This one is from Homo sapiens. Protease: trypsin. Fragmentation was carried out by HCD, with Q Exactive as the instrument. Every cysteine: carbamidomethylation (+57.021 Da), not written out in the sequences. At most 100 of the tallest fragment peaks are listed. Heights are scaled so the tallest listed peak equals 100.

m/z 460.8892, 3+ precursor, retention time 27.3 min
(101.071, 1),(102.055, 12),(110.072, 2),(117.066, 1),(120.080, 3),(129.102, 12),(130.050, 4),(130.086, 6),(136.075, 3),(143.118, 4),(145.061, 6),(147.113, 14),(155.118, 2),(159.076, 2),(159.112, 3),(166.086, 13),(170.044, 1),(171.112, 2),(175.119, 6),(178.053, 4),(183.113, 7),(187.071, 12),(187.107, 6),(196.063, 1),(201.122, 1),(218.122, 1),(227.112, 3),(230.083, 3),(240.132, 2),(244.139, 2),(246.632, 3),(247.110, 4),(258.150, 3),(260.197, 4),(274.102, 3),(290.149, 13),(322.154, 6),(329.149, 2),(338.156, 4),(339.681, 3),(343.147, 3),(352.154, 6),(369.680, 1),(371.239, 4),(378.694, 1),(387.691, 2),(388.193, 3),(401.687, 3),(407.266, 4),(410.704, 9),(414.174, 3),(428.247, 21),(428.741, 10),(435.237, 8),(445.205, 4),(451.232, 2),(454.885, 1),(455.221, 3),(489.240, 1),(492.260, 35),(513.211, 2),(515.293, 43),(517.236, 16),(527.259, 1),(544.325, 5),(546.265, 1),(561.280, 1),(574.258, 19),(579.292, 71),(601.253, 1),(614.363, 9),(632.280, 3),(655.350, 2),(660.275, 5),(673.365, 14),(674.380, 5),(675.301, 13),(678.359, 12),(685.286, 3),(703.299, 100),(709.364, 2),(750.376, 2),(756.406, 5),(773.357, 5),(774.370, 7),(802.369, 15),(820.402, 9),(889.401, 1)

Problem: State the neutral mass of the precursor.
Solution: Computed: 1379.646 Da. Method: (m/z − 1.00728) × 3.

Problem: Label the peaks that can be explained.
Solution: 175.119 -> y1, 322.154 -> y2, 435.237 -> y3, 218.122 -> y3++, 492.260 -> y4, 246.632 -> y4++, 579.292 -> y5, 290.149 -> y5++, 678.359 -> y6, 339.681 -> y6++, 244.139 -> b2, 388.193 -> b4, 517.236 -> b5, 574.258 -> b6, 703.299 -> b7, 352.154 -> b7++, 802.369 -> b8, 401.687 -> b8++, 889.401 -> b9, 445.205 -> b9++, 371.239 -> y3-CH4SO, 515.293 -> y5-CH4SO, 561.280 -> y5-H2O, 258.150 -> y5-CH4SO++, 614.363 -> y6-CH4SO, 227.112 -> b2-NH3, 685.286 -> b7-H2O, 343.147 -> b7-H2O++, 489.240 -> a5, 546.265 -> a6, 675.301 -> a7, 774.370 -> a8, 454.885 -> p-H2O+++, 117.066 -> internal SG-CO, 143.118 -> internal GL-CO, 145.061 -> internal SG, 159.076 -> internal GE-CO, 159.112 -> internal VS-CO, 171.112 -> internal GL, 187.071 -> internal GE, 187.107 -> internal VS, 274.102 -> internal SGE, 102.055 -> imm(E)

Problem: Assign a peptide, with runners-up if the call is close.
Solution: SRSGEGEVSGLM[+15.9949]R (very strong)

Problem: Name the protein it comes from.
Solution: Transcription intermediary factor 1-beta (TRIM28, Q13263), residues 471 to 483.

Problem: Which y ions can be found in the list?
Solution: y1, y2, y3, y4, y5 and y6.